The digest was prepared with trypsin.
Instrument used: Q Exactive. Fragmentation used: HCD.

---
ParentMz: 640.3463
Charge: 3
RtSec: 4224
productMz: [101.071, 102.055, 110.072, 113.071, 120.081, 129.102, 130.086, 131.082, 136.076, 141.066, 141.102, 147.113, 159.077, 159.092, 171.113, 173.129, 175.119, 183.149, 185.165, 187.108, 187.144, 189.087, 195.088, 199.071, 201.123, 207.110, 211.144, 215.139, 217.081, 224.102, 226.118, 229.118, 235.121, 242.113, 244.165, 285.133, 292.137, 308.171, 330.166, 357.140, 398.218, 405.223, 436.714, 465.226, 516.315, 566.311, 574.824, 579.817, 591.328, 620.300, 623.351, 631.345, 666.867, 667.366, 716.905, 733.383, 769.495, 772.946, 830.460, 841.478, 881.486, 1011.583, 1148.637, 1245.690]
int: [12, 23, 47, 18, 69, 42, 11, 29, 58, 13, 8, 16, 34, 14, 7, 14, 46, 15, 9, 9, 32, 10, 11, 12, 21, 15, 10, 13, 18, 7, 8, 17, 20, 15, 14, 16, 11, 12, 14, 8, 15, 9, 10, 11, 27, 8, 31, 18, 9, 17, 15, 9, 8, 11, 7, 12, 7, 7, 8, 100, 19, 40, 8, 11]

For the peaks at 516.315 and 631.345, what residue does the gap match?
With a residue mass of 115.027, aspartate (D) matches the gap of 115.030.

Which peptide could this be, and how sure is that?
GTTDIVSPHGIPLDLLDR
Reliability: very strong, 99%

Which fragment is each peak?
{"110.072": "H immonium", "131.082": "a2", "141.066": "b2-H2O", "159.077": "b2", "175.119": "y1", "242.113": "b3-H2O", "308.171": "int HGI", "330.166": "int TDI", "357.140": "b4-H2O", "405.223": "int PHGI", "516.315": "y4", "566.311": "y10-NH3²⁺", "574.824": "y10²⁺", "623.351": "y11²⁺", "631.345": "y5", "666.867": "y12²⁺", "667.366": "int PLDLLD", "772.946": "y14²⁺", "830.460": "y15²⁺", "841.478": "y7", "1011.583": "y9", "1148.637": "y10", "1245.690": "y11"}

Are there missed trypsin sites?
None were missed.

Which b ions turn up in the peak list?
b2.

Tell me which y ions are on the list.
y1, y4, y5, y7, y9, y10, y11, y12, y14 and y15.

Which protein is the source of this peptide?
RuvB-like helicase 1 (pont, Q9VH07), residues 340 to 357.